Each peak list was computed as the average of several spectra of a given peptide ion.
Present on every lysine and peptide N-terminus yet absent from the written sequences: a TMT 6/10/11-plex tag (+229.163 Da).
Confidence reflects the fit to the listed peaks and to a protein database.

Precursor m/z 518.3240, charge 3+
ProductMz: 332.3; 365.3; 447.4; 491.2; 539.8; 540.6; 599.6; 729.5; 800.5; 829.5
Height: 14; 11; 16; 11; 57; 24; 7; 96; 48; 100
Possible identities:
1. SGLQGGVHIVK, 60%
Peak assignments: [(729.5, "b6"), (539.8, "b9^2"), (365.3, "b6^2")]

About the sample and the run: Origin (species): Zea mays. Fragmentation mode: CID. Low-resolution MS/MS; allow 0.5 m/z on fragment masses.